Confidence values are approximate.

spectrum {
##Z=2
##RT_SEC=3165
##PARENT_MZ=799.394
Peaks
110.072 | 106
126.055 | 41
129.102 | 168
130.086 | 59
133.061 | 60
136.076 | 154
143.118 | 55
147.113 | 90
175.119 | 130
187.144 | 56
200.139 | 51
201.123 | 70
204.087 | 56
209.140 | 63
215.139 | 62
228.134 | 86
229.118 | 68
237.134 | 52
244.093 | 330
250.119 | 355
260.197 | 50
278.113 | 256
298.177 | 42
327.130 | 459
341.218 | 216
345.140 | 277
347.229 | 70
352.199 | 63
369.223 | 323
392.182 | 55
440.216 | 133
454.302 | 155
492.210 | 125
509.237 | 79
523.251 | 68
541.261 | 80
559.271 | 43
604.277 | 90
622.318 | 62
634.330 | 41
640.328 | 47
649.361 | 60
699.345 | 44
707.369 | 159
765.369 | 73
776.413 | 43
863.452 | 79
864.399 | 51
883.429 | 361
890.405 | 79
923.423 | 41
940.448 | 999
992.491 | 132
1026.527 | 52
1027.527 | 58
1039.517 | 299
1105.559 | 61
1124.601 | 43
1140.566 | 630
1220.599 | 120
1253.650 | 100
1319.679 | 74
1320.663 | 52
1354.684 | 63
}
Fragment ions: 175.12 [y1]; 369.22 [y3]; 699.35 [y6]; 883.43 [y8]; 940.45 [y9]; 1039.52 [y10]; 1140.57 [y11]; 1253.65 [y12]; 1354.68 [y13]; 244.09 [b2]; 345.14 [b3]; 559.27 [b5]; 352.20 [y3-NH3]; 923.42 [y9-NH3]; 327.13 [b3-H2O]; 440.22 [b4-H2O]; 541.26 [b5-H2O]; 640.33 [b6-H2O]; 187.14 [internal TI-CO]; 201.12 [internal TV]; 215.14 [internal TI]
Possible identities:
* DQTITVGPSNSEPPR	99%
Modifications: none; Bonds covered: 9 of 14; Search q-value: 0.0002; From protein: Basement membrane-specific heparan sulfate proteoglycan core protein (GEV33_012193, A0A8J6HA11); Protein's organism: Tenebrio molitor

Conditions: The sample was taken from Tenebrio molitor. The proteins were cleaved with trypsin. MS/MS on Q Exactive HF, fragmentation by HCD.